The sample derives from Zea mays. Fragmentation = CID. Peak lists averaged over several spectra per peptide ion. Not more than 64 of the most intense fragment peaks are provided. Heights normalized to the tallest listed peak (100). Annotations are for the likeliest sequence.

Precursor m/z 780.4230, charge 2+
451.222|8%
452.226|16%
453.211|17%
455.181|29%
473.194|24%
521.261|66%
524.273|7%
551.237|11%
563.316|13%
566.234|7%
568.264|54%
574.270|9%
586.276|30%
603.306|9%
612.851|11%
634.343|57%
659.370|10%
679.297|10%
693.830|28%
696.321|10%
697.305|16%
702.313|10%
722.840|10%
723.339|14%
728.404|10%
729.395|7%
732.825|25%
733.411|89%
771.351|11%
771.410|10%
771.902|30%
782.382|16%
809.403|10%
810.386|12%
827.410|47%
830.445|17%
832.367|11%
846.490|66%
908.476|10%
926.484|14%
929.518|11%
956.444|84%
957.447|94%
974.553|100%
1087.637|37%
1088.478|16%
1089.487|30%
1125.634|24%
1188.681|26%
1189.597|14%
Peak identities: 521.261 -> y5; 634.343 -> y6 +L; 733.411 -> y7 +V; 846.490 -> y8 +I; 974.553 -> y9 +Q; 1087.637 -> y10 +I; 1188.681 -> y11 +T; 473.194 -> b4; 586.276 -> b5 +I; 827.410 -> b7 +QI; 926.484 -> b8 +V; 455.181 -> b4-H2O; 568.264 -> b5-H2O; 696.321 -> b6-H2O; 697.305 -> b6-NH3; 809.403 -> b7-H2O; 810.386 -> b7-NH3; 908.476 -> b8-H2O; 771.410 -> precursor-H2O^2; 771.902 -> precursor-NH3^2
Possible identities:
1) ENQTIQIVLGTSTR | 0.99
PTMs: none
Share of listed intensity explained: 57%
Backbone bonds with an ion: 7 of 13
Stretches of unproven order: E1-Q3, G10-R14